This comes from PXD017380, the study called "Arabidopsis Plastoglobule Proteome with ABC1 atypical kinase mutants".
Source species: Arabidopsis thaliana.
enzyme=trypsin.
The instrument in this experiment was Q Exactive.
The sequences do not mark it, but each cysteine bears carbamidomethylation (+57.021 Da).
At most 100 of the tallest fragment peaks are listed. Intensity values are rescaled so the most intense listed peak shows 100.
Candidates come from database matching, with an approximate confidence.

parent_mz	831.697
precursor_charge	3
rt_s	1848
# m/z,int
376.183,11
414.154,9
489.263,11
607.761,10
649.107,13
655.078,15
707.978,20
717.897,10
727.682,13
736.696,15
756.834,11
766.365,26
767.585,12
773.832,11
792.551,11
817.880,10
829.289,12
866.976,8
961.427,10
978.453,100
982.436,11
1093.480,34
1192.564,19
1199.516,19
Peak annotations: 376.18 -> y3 +NDK; 489.26 -> y4 +L; 766.37 -> y6 +YN; 978.45 -> y8 +PD; 1093.48 -> y9 +D; 1192.56 -> y10 +V; 414.15 -> b4; 829.29 -> b9; 607.76 -> b12^2+ +KEQ; 961.43 -> y8-NH3
Top candidate: PSDNGEGGDKEQSVDPDYNLNDK - 90%
Elemental formula: C101H153N29O45; Monoisotopic mass: 2492.0575 Da; Matched intensity: 57%; Cleavages seen: 9 of 22; Measured neutral mass: 2492.069 Da; Order not shown by the fragments: P1-N4, G5-D9, K10-Q12, P16-D17, Y18-N19, N21-K23